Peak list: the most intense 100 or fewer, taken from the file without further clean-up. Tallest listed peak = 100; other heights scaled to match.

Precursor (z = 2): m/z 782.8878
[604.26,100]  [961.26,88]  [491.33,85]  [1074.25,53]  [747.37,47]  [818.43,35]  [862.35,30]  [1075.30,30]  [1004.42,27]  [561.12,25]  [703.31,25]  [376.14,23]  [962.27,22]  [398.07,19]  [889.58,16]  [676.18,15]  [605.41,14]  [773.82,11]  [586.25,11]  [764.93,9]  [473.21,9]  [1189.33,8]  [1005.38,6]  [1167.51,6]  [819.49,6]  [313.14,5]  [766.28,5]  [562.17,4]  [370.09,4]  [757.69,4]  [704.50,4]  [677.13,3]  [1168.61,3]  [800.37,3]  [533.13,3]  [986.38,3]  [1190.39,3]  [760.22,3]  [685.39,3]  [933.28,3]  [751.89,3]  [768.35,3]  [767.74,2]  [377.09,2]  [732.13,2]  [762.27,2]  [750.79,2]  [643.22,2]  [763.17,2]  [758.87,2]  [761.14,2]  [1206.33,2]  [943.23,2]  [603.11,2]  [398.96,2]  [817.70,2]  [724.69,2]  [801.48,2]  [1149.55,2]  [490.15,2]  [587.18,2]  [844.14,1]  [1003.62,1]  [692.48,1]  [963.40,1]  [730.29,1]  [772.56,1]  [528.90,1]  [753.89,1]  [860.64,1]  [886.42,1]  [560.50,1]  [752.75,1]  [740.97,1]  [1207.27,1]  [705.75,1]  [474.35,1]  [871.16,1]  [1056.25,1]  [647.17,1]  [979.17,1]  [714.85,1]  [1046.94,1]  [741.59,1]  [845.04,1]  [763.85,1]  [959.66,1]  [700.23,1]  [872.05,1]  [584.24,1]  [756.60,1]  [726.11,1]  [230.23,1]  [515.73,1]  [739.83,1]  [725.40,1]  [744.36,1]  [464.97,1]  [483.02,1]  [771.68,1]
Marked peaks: y7 (961.26) | y8 (1074.25) | b4 (604.26) | b9 (1189.33) | b3-H2O (473.21) | b4-H2O (586.25) | y2 or a2 (376.14) | b3 or y3 (491.33) | precursor-H2O++ (773.82) | b3-H2O isotope (474.35) | b4 isotope (605.41) | y7 isotope (962.27) | y8 isotope (1075.30) | b9 isotope (1190.39)
Peptide: (tmt)-SSSLDQLNDDK(gg)
Confidence: fair
Measured neutral mass: 1563.761 Da

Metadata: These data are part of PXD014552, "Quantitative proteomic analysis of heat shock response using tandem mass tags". Species sampled: Saccharomyces cerevisiae. Reduction (TCEP), alkylation (iodoacetamide), chloroform-methanol cleanup, trypsin digestion, Sep-Pak desalting, TMT 2-plex labelling, basic-pH C18 fractionation into super-fractions, nano-LC C18 on Orbitrap Fusion/Lumos with CID MS2 ion trap and SPS-HCD MS3 (multinotch). The sample: run type: fraction series; method: TMT 2-plex, multinotch SPS-MS3, Orbitrap Fusion; fraction: fraction 6. Fragment m/z values are accurate only to about 0.5.